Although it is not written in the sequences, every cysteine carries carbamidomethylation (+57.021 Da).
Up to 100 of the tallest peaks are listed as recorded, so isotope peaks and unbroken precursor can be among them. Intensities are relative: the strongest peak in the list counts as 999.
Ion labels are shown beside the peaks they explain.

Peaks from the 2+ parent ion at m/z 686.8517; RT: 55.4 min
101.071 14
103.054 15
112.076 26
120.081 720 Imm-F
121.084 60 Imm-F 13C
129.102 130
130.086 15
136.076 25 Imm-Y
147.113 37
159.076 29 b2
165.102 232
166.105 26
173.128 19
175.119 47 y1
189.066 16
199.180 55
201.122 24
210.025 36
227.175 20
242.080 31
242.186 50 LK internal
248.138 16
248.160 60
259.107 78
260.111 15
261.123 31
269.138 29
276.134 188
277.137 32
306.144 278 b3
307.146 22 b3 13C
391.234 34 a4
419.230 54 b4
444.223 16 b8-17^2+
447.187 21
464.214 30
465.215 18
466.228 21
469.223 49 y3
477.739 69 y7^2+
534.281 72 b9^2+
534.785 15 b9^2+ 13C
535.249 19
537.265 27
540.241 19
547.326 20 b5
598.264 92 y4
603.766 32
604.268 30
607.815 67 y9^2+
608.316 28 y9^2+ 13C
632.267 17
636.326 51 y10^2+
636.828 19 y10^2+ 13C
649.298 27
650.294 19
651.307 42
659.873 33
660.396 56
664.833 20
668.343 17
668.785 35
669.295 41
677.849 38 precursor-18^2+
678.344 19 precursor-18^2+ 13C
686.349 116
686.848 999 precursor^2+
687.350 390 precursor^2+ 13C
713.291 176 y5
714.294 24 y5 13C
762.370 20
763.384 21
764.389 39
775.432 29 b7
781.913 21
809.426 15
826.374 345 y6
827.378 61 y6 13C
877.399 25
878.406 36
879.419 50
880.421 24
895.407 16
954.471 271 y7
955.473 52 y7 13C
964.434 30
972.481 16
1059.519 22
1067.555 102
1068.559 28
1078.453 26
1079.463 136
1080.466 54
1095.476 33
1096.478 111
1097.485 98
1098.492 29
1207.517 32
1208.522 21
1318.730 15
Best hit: TGFLKIDEYMR (confidence 99%)
Modified residues: none
Calculated mass: 1371.6857 Da
Error: +2.3 ppm
Explained intensity: 60%
Bonds covered: 10 of 10
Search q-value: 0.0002
Protein match: Protein phosphatase 1B (PPM1B, O75688)
Protein positions: 108-118
Species: Homo sapiens

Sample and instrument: The sample is from Homo sapiens. Sample details: strain: HEK293T; material: cells; genotype: FLAG-KAP1 overexpression. The digest was prepared with trypsin. For these measurements the instrument was Q Exactive and fragmentation was done by HCD.